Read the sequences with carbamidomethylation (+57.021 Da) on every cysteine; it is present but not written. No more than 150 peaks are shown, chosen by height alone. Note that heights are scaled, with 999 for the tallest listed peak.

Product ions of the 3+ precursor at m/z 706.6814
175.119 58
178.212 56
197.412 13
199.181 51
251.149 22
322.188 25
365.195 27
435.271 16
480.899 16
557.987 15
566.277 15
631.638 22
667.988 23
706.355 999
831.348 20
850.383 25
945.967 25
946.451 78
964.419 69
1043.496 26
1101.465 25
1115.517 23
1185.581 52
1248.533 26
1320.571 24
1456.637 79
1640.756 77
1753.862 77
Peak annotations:
- 175.119: y1
- 850.383: y7
- 964.419: y8
- 1101.465: y9
- 1248.533: y10
- 1456.637: y12
- 1640.756: y14
- 1753.862: y15
- 945.967: y16++
- 365.195: b3
- 251.149: internal-HL
- 322.188: internal-HLA
- 435.271: internal-HLAL
Candidates, best first:
1. VQHLALHAFHNTENEAMR [confident]
Modifications: none
Calculated mass: 2117.0225 Da
Share of listed intensity explained: 28%
Bond coverage: 9 of 17
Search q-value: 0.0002
Precursor neutral mass: 2117.022 Da

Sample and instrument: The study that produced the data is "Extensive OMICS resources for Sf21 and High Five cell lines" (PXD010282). Organisms in this study: Spodoptera frugiperda and Trichoplusia ni. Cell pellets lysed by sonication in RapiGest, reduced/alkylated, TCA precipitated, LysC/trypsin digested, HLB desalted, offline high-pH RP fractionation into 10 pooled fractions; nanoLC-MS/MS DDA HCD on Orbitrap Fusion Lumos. Experimental condition: strain: High Five; material: cells; extract: tryptic peptides, high pH reversed-phase prefractionated; method: MaxQuant Andromeda peak list, HCD FTMS. Digested with trypsin. Multiply charged fragments may be listed at their singly charged m/z, since the data were charge-deconvoluted.